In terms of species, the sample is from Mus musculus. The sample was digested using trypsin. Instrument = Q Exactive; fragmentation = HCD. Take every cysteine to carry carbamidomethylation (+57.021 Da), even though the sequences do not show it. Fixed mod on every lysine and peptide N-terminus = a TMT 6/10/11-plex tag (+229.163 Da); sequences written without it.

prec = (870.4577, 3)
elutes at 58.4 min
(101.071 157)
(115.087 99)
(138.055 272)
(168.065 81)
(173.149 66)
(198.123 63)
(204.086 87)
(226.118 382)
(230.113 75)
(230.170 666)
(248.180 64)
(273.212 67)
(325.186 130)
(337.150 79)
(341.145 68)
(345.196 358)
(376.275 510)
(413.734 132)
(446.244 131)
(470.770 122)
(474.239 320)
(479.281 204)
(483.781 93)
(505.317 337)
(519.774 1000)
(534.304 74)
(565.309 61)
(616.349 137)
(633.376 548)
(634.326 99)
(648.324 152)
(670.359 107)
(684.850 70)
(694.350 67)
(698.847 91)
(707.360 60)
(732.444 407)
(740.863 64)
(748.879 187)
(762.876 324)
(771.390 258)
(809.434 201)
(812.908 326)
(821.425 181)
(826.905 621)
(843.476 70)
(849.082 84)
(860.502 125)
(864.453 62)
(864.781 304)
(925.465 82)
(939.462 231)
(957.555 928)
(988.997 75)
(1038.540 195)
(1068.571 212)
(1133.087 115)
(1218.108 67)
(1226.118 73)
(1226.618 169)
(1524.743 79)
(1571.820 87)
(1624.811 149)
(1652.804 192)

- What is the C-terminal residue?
  Lysine, K.

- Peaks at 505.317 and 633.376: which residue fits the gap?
  Peak-to-peak difference 128.059; matches glutamine (Q), residue mass 128.059.

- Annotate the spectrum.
  376.275  y1 +K
505.317  y2 +E
633.376  y3 +Q
732.444  y4 +V
860.502  y5 +Q
957.555  y6 +P
479.281  y6^2
1571.820  y11
1068.571  y16^2
1133.087  y17^2 +E
345.196  b1 +D
474.239  b2 +E
670.359  b4 +PV
413.734  b5^2 +R
1038.540  b7 +PD
519.774  b7^2
648.324  b9^2 +QE
698.847  b10^2 +T
1524.743  b11 +Q
762.876  b11^2
1652.804  b12 +Q
826.905  b12^2
939.462  b14^2 +PQ
988.997  b15^2 +V
616.349  y3-NH3
843.476  y5-NH3
470.770  y6-NH3^2
534.304  y7-H2O^2
809.434  b5-NH3
446.244  a2
1624.811  a12
864.453  p-H2O^3
864.781  p-NH3^3
198.123  QP-CO internal
226.118  QP internal
230.113  TQ internal
325.186  PQV internal
341.145  PDQ internal
565.309  PVRPD internal
101.071  imm Q
230.170  tag ion

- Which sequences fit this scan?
  DEPVRPDQETQQPQVQEK
ID confidence: 99%
Next best: none found

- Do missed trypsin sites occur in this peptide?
  Zero.

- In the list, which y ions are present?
  y1, y2, y3, y4, y5, y6, y11, y16 and y17.